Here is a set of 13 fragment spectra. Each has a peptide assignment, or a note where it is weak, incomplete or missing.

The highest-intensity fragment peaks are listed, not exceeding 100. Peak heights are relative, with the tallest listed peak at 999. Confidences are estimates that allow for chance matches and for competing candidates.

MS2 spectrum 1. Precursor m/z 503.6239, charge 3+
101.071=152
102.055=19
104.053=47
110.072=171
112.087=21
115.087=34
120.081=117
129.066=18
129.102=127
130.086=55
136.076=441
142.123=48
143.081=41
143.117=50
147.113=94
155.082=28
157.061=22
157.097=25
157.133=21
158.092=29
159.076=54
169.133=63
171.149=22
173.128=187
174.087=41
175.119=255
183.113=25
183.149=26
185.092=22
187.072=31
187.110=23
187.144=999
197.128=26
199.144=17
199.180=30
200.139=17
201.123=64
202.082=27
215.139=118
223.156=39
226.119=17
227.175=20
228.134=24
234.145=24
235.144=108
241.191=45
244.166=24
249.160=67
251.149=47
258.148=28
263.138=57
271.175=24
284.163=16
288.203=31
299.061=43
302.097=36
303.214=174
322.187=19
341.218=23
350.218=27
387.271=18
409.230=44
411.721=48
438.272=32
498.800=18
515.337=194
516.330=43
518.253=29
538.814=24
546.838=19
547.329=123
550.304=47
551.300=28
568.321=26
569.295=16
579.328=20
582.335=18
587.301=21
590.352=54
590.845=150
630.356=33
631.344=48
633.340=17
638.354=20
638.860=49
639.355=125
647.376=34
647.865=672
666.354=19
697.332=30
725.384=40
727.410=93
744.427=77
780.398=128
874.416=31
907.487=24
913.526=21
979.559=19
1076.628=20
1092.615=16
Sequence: not identified

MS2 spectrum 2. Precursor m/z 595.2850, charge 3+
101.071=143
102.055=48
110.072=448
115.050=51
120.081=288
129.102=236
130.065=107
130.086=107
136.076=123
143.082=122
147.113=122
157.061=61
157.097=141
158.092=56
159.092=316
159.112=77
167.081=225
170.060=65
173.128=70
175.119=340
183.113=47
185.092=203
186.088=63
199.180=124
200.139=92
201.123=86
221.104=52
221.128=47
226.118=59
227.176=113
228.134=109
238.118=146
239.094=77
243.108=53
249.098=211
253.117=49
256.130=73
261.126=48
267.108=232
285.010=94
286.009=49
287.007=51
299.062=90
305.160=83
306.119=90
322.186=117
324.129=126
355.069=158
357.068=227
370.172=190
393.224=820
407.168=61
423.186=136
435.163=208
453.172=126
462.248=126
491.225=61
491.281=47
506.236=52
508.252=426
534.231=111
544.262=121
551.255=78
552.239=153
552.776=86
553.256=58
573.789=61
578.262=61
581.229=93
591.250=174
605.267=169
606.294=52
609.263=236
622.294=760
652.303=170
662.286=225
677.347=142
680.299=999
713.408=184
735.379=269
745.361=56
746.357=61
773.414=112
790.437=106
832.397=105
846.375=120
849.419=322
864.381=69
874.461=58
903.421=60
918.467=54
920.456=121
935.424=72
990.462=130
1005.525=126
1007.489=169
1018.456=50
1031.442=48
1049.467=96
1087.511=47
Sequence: EHGEVGAPSANLNN[Deamidated]AFR
Certainty: confident, 99%
Elemental formula: C75H114N24O27
Theoretical neutral mass: 1782.8285 Da
Protein: FACT complex subunit spt16 (dre4, Q8IRG6)
Stretches of unproven order: E1-H2
What each peak is: 680.299: b7 | 393.224: y3 | 622.294: y5 | 110.072: imm(H) | 508.252: y4 | 175.119: y1 | 849.419: y7 | 120.081: imm(F) | 735.379: y6 | 609.263: b6 | 129.102: internal VG-CO | 267.108: b2 | 167.081: internal PS-H2O | 662.286: b7-H2O | 249.098: b2-H2O | 435.163: b4-H2O | 185.092: internal PS | 370.172: internal PSAN | 591.250: b6-H2O | 652.303: a7 | 1007.489: y9 | 605.267: y5-NH3 | 552.239: b5 | 238.118: internal APS-H2O | 157.097: internal VG | 990.462: y9-NH3 | 453.172: b4 | 324.129: b3 | 544.262: y10-NH3^2 | 920.456: y8 | 846.375: b9-H2O | 322.186: y2 | 534.231: b5-H2O | 228.134: internal NL | 832.397: y7-NH3 | 1049.467: b11 | 200.139: internal NL-CO | 306.119: b3-H2O | 552.776: y10^2 | 305.160: y2-NH3 | 256.130: internal APS | 935.424: b10 | 864.381: b9 | 186.088: internal AN | 491.225: y4-NH3 | 903.421: y8-NH3 | 226.118: internal GAP | 158.092: y1-NH3 | 102.055: a1 | 1031.442: b11-H2O | 1087.511: y10-NH3

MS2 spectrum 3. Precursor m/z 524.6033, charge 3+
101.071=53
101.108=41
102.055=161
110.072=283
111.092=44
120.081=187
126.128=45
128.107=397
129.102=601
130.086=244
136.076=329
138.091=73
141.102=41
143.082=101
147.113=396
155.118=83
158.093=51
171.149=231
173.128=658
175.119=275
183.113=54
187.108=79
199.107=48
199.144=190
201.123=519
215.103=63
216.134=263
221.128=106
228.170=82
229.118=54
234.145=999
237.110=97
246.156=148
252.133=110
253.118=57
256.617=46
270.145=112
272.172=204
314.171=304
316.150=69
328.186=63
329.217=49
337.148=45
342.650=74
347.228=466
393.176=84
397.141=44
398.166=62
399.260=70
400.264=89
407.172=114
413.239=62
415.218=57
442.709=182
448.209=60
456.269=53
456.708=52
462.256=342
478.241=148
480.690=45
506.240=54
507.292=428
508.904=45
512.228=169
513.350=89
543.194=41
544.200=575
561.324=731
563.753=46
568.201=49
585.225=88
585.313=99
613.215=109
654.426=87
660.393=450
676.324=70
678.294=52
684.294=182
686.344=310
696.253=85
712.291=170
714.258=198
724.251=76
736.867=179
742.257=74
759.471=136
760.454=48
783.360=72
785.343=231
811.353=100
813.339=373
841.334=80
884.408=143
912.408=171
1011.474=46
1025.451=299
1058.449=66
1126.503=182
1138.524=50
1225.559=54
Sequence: RLWEENDDLKPR picked at isotope +1
Certainty: possible, 60%
What each peak is: 175.119: y1 | 272.172: y2 | 102.055: imm(E) | 585.313: b4 | 400.264: y3 | 513.350: y4 | 1058.449: b8 | 456.269: b3 | 158.093: y1-NH3 | 101.108: imm(K)

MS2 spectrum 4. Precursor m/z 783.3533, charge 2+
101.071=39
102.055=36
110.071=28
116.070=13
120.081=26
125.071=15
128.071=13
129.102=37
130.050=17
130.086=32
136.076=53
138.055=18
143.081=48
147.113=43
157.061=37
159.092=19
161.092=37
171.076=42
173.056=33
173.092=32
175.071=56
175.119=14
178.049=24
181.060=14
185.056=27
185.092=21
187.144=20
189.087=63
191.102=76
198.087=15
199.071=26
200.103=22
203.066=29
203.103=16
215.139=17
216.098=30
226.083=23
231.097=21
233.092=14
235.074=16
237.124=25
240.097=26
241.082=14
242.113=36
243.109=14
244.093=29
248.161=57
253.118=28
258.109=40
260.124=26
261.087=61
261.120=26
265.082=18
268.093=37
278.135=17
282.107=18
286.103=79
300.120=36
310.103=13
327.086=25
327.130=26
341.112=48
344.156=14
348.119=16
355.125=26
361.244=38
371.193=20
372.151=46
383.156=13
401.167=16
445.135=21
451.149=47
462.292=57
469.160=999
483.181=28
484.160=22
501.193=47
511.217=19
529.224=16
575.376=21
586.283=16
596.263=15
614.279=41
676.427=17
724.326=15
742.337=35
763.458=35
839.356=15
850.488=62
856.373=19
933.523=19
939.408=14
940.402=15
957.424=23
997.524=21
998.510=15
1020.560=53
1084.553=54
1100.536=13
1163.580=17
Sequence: N[Deamidated]GAQELQNTTTESTA
Certainty: probable, 95%
Elemental formula: C61H100N18O30
Theoretical neutral mass: 1564.6853 Da
Protein: LD37574p (yps, Q95RE4)
Stretches of unproven order: N1-G2, T10-E12, T14-A15
What each peak is: 191.102: y2 | 501.193: b5 | 372.151: b4 | 614.279: b6 | 101.071: imm(Q) | 102.055: imm(E) | 742.337: b7 | 173.056: b2 | 173.092: y2-H2O | 216.098: a3 | 244.093: b3 | 483.181: b5-H2O | 355.125: b4-NH3 | 260.124: y3-H2O | 226.083: b3-H2O | 957.424: b9 | 856.373: b8 | 278.135: y3 | 586.283: a6 | 724.326: b7-H2O | 596.263: b6-H2O | 940.402: b9-NH3 | 839.356: b8-NH3 | 344.156: a4 | 939.408: b9-H2O

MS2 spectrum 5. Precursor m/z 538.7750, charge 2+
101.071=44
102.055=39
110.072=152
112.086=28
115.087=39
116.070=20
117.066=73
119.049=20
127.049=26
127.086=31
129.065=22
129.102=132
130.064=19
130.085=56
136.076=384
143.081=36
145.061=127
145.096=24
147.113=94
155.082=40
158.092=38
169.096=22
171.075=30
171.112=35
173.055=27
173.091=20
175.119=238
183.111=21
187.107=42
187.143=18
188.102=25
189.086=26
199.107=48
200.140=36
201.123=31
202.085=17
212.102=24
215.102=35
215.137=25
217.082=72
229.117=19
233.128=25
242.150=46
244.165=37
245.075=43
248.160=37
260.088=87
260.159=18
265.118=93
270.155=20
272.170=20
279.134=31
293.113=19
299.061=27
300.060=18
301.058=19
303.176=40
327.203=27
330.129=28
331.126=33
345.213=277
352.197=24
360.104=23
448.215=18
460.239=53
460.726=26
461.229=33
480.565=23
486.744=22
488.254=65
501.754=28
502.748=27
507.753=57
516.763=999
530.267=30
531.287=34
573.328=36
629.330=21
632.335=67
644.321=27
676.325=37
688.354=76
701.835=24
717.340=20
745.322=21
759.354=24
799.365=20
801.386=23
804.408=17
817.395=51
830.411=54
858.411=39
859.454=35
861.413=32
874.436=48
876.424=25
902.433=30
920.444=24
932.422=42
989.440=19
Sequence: TDNLTVEQR picked at isotope +1
Certainty: probable, 85%
Elemental formula: C43H74N14O18
Theoretical neutral mass: 1074.5306 Da
Stretches of unproven order: T1-D2
What each peak is: 175.119: y1 | 217.082: b2 | 632.335: y5 | 101.071: imm(Q) | 303.176: y2 | 102.055: imm(E) | 158.092: y1-NH3 | 859.454: y7 | 531.287: y4 | 331.126: b3 | 112.086: imm(R-NH3) | 644.321: b6 | 189.086: a2

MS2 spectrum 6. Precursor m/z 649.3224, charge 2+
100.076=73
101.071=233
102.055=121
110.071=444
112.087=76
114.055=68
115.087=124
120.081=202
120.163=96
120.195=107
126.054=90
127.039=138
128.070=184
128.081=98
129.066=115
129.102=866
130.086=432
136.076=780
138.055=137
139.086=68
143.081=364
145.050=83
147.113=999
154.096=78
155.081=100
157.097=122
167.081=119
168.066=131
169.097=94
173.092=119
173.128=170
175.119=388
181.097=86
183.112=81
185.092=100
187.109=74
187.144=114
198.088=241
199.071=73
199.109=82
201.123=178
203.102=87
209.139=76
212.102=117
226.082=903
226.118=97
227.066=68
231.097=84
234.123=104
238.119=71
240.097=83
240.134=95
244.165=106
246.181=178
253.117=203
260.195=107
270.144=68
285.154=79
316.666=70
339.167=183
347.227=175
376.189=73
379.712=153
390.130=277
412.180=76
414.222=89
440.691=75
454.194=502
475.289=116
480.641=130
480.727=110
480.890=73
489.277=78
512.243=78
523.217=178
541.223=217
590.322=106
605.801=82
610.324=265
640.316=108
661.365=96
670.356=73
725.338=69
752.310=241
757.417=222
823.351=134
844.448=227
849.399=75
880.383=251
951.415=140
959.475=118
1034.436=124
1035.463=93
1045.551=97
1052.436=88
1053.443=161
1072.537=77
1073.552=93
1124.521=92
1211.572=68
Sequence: QD[Dehydrated]IDSPNAGATVK
Certainty: likely, 70%
Competing matches: QDID[Dehydrated]SPNAGATVK (unlikely, 10%)
What each peak is (first sequence): 147.113: y1 | 226.082: b2 | 129.102: y1-H2O | 454.194: b4 | 130.086: y1-NH3 | 880.383: b9 | 198.088: a2 | 752.310: b7 | 101.071: a1 | 844.448: y9 | 757.417: y8 | 541.223: b5 | 339.167: b3 | 523.217: b5-H2O | 246.181: y2 | 347.227: y3 | 951.415: b10 | 823.351: b8 | 1034.436: b11-H2O | 959.475: y10 | 475.289: y5 | 640.316: precursor-H2O^2 | 414.222: y9-NH3^2 | 512.243: internal PNAGAT

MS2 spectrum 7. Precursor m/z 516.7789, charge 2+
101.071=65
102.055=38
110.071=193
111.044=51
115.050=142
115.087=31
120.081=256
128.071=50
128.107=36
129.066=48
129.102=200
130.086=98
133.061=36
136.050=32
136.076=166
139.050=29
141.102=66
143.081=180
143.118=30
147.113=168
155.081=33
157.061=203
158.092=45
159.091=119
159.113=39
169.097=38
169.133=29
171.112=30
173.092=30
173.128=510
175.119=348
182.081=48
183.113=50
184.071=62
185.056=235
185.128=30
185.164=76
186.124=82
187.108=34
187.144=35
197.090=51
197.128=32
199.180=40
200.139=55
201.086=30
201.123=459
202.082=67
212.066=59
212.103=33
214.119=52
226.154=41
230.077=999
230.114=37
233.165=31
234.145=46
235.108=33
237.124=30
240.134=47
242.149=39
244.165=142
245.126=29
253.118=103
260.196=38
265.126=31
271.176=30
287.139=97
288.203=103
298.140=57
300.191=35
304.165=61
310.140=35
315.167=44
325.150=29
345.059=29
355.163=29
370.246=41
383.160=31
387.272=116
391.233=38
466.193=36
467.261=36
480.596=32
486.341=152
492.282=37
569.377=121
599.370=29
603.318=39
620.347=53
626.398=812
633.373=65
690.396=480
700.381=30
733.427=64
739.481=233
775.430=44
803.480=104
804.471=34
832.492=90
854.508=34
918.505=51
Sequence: NN[Deamidated]IGM[Oxidation]VVIR
Certainty: probable, 95%
Elemental formula: C43H77N13O14S
Theoretical neutral mass: 1031.5434 Da
Protein: Probable small nuclear ribonucleoprotein G (SNRPG, Q9VXE0)
Stretches of unproven order: none
What each peak is: 230.077: b2 | 626.398: y6-CH4SO | 690.396: y6 | 175.119: y1 | 739.481: y7-CH4SO | 486.341: y4 | 569.377: y5-CH4SO | 387.272: y3 | 803.480: y7 | 288.203: y2 | 202.082: a2 | 633.373: y5 | 212.066: b2-H2O | 918.505: y8 | 158.092: y1-NH3 | 315.167: a3 | 370.246: y3-NH3 | 854.508: y8-CH4SO | 383.160: b4-NH3 | 271.176: y2-NH3 | 325.150: b3-H2O

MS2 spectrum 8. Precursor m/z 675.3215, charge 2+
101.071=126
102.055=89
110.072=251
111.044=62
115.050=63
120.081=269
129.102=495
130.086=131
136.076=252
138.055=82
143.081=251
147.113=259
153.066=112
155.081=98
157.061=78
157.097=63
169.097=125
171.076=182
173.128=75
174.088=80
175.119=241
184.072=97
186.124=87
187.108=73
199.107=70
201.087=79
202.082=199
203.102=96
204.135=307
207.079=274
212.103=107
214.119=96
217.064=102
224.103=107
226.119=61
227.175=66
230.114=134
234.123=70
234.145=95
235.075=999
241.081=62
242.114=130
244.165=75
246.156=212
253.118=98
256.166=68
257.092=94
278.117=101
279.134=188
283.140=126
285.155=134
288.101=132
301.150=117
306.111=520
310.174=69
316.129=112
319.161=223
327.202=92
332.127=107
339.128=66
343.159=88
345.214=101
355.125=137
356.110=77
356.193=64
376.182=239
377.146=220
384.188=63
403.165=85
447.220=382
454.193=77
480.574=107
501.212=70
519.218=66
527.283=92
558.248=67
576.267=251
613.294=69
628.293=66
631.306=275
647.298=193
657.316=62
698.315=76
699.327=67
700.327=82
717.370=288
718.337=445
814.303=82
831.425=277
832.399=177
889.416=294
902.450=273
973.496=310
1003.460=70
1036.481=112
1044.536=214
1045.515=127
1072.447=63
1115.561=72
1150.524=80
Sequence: M[Oxidation]SAAAAIAAEAGN[Deamidated]GK
Certainty: confident, 99%
Elemental formula: C54H92N16O22S
Theoretical neutral mass: 1348.6293 Da
Protein: Probable U2 small nuclear ribonucleoprotein A' (U2A, Q9V4Q8)
Stretches of unproven order: M1-S2
What each peak is: 235.075: b2 | 306.111: b3 | 129.102: y1-H2O | 718.337: y8 | 447.220: y5 | 973.496: y11 | 204.135: y2 | 831.425: y9 | 207.079: a2 | 902.450: y10 | 147.113: y1 | 576.267: y6 | 143.081: internal AA | 376.182: y4 | 319.161: y3 | 377.146: b4 | 1044.536: y12 | 647.298: y7 | 171.076: b2-CH4SO | 230.114: internal SAA | 285.155: internal AAAA | 288.101: b3-H2O | 130.086: y1-NH3 | 242.114: b3-CH4SO | 301.150: y3-H2O | 212.103: internal SAA-H2O | 217.064: b2-H2O | 278.117: a3 | 214.119: internal AAA | 327.202: internal AAAI | 102.055: imm(E) | 343.159: internal AAEA | 186.124: y2-H2O | 700.327: y8-H2O | 201.087: internal AE | 187.108: y2-NH3 | 1115.561: y13 | 501.212: b6-H2O | 256.166: internal AAI | 558.248: y6-H2O | 519.218: b6 | 384.188: b5-CH4SO

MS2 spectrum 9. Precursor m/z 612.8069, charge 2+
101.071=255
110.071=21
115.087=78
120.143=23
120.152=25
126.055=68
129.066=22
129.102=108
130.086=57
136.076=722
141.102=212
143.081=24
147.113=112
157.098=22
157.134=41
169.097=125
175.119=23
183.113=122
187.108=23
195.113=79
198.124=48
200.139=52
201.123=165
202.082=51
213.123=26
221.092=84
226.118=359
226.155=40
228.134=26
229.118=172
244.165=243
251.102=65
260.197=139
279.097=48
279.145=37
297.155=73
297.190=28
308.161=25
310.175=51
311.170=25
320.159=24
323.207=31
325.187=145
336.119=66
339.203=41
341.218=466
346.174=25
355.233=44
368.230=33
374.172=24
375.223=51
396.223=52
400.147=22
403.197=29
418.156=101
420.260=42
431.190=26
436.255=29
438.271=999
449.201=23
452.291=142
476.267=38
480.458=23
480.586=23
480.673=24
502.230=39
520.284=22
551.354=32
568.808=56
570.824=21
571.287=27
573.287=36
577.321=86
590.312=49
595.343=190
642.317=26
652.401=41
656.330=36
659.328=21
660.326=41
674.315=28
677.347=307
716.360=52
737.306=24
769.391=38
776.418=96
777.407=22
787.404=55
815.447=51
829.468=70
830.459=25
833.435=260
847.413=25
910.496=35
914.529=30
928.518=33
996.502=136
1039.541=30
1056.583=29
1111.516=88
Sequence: LDYGVSNTDIK
Certainty: confident, 99%
Elemental formula: C53H85N13O20
Theoretical neutral mass: 1223.6034 Da
Protein: LD24793p (Ref1, Q9V3E7)
Stretches of unproven order: none
What each peak is: 136.076: imm(Y) | 677.347: y6 | 833.435: y8 | 229.118: b2 | 201.123: a2 | 260.197: y2 | 996.502: y9 | 147.113: y1 | 129.102: y1-H2O | 418.156: internal SNTD | 776.418: y7 | 1111.516: y10 | 336.119: internal DYG | 130.086: y1-NH3 | 375.223: y3 | 590.312: y5 | 660.326: y6-NH3 | 476.267: y4 | 573.287: y5-NH3 | 431.190: b4-H2O | 374.172: b3-H2O | 320.159: internal YGV | 449.201: b4 | 659.328: y6-H2O

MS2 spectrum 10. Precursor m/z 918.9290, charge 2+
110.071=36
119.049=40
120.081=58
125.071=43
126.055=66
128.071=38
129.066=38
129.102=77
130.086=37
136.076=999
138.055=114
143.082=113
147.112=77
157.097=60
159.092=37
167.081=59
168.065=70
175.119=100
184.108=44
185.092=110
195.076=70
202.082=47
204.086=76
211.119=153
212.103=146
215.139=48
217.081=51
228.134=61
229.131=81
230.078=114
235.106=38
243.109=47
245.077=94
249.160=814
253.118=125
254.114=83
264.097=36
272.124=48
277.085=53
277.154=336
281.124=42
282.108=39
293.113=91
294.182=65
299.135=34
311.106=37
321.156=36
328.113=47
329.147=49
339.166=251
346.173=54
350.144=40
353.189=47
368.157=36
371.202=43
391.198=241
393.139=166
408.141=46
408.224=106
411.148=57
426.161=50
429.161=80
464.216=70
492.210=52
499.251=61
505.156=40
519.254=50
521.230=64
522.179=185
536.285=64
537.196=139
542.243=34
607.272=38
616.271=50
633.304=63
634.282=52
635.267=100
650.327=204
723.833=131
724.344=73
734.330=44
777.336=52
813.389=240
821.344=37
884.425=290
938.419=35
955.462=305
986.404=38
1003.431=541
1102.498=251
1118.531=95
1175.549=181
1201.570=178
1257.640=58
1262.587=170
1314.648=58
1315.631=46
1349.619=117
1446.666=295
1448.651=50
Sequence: NDYEIVVPEQEESER picked at isotope +1
Certainty: probable, 90%
Elemental formula: C77H118N20O32
Theoretical neutral mass: 1834.8221 Da
Protein: Cell division cycle 5, isoform A (Cdc5, Q9W0R0)
Stretches of unproven order: N1-D2, P8-E9, Q10-E12, S13-E14
What each peak is: 136.076: imm(Y) | 1003.431: y8 | 1102.498: y9 | 391.198: y3 | 522.179: b4 | 1201.570: y10 | 393.139: b3 | 230.078: b2 | 635.267: b5 | 175.119: y1 | 1314.648: y11 | 777.336: y6 | 202.082: a2 | 408.141: internal DYE | 734.330: b6 | 505.156: b4-NH3 | 986.404: y8-NH3 | 607.272: a5

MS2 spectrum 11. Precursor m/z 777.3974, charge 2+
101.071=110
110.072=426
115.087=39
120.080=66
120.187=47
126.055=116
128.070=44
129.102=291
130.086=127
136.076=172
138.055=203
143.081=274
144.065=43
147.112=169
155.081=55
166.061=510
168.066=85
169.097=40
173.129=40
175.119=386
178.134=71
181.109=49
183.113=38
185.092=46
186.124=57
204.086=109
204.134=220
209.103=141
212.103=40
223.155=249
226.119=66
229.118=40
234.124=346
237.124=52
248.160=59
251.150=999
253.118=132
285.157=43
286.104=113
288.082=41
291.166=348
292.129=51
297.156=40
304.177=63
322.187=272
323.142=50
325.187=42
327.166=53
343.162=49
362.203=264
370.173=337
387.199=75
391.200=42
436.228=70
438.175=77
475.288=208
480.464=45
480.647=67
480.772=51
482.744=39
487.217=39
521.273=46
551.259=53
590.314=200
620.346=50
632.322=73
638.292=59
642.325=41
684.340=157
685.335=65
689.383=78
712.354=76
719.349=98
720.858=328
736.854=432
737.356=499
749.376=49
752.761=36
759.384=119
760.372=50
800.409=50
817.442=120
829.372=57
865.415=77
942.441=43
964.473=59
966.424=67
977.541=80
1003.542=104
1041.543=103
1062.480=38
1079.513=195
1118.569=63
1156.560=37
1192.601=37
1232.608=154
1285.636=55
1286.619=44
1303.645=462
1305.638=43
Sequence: IHANDSVQVDIASGK
Certainty: confident, 99%
Elemental formula: C65H108N20O24
Theoretical neutral mass: 1552.7845 Da
Protein: Small ribosomal subunit protein eS4 (RpS4, P41042)
Stretches of unproven order: none
What each peak is: 251.150: b2 | 737.356: b7 | 1303.645: y13 | 110.072: imm(H) | 291.166: y3 | 720.858: y14^2 | 129.102: y1-H2O | 322.187: b3 | 362.203: y4 | 223.155: a2 | 204.134: y2 | 475.288: y5 | 590.314: y6 | 1079.513: b10 | 147.112: y1 | 1232.608: y12 | 209.103: internal HA | 130.086: y1-NH3 | 817.442: y8 | 101.071: imm(Q) | 1003.542: y10 | 719.349: b7-H2O | 689.383: y7 | 438.175: internal HAND | 865.415: b8 | 632.322: b12^2 | 436.228: b4 | 304.177: b3-H2O | 1118.569: y11 | 964.473: b9 | 638.292: b6 | 186.124: y2-H2O | 1285.636: y13-H2O | 551.259: b5 | 800.409: y8-NH3 | 343.162: internal QVD | 181.109: internal HA-CO | 1286.619: y13-NH3 | 229.118: internal DI | 482.744: b9^2 | 1062.480: b10-NH3 | 1192.601: b11

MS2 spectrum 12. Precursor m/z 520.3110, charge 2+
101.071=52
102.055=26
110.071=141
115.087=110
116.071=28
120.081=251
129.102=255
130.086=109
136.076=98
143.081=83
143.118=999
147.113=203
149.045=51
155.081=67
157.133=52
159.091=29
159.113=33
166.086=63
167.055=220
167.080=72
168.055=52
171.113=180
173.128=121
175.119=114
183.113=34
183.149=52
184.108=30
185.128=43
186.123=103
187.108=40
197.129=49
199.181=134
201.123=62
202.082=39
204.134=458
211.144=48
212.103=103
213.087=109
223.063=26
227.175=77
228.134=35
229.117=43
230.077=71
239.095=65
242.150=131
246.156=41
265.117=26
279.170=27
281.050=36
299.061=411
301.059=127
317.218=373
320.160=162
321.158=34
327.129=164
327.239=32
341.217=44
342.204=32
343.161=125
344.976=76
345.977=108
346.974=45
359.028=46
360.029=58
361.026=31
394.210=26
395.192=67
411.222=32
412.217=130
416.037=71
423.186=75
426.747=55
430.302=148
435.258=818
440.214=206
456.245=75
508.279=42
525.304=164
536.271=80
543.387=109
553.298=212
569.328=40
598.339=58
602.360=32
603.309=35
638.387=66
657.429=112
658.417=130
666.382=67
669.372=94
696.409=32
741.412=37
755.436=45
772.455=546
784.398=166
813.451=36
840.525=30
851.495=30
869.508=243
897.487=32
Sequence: GIPN[Deamidated]NLILGK
Certainty: possible, 50%
Competing matches: GIPNN[Deamidated]LILGK (possible, 50%)
Protein: Multiprotein bridging factor 1, isoform E (mbf1, M9PFR6)
What each peak is (first sequence): 143.118: a2 | 435.258: y8^2 | 772.455: y7 | 204.134: y2 | 317.218: y3 | 129.102: y1-H2O | 869.508: y8 | 553.298: internal PN[Deamidated]NLI | 440.214: internal IPN[Deamidated]N | 147.113: y1 | 171.113: b2 | 327.129: internal PN[Deamidated]N | 430.302: y4 | 343.161: internal N[Deamidated]NL | 657.429: y6 | 130.086: y1-NH3 | 543.387: y5 | 186.123: y2-H2O | 456.245: internal N[Deamidated]NLI | 666.382: internal PN[Deamidated]NLIL | 426.747: y8-NH3^2 | 755.436: y7-NH3 | 341.217: internal NLI | 187.108: y2-NH3

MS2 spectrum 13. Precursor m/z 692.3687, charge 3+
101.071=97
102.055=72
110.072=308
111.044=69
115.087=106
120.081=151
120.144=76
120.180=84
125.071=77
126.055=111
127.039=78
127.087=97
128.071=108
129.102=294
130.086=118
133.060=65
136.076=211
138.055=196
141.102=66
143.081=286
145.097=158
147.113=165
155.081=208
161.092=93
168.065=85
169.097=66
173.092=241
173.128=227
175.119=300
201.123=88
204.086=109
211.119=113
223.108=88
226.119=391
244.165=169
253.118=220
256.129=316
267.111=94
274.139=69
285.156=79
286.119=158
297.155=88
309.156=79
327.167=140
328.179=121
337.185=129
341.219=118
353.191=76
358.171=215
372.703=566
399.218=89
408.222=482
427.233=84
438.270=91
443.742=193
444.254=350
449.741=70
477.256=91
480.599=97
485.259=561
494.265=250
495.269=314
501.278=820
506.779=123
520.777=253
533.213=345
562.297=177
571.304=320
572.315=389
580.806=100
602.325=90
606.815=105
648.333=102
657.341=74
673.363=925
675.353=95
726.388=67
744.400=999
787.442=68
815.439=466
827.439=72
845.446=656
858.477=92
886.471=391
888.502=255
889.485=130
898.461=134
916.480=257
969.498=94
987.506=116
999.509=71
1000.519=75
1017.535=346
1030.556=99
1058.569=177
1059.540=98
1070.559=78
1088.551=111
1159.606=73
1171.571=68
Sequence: R[Methyl]TGSVTAAGATATATATAGPATR
Certainty: possible, 40%
What each peak is: 744.400: y8 | 673.363: y7 | 501.278: y5 | 845.446: y9 | 372.703: y8^2 | 485.259: b11-H2O^2 | 408.222: b9^2 | 815.439: b9 | 226.119: internal AGP | 886.471: b10 | 572.315: y6 | 444.254: y4 | 1017.535: y11 | 571.304: b13-H2O^2 | 256.129: internal TAT-H2O | 175.119: y1 | 143.081: internal AA | 916.480: y10 | 520.777: b12-H2O^2 | 494.265: b11^2 | 173.092: internal TA | 173.128: internal VT-CO | 155.081: internal GP | 443.742: b10^2 | 1058.569: b12 | 145.097: internal TA-CO | 327.167: internal TAGP | 337.185: y7^2 | 328.179: y7-H2O^2 | 115.087: internal AA-CO | 606.815: b14-H2O^2 | 127.087: internal GP-CO | 858.477: a10 | 399.218: b9-H2O^2 | 201.123: internal VT | 297.155: internal AGPA | 427.233: y4-NH3 | 1070.559: y12-H2O | 657.341: b15-H2O^2 | 1159.606: b13 | 827.439: y9-H2O | 449.741: y10-H2O^2 | 274.139: internal TAT | 787.442: a9 | 726.388: y8-H2O | 169.097: internal PA | 141.102: internal PA-CO

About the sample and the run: Organism(s): Drosophila melanogaster. Protease used: trypsin. Acquired on Q Exactive with HCD.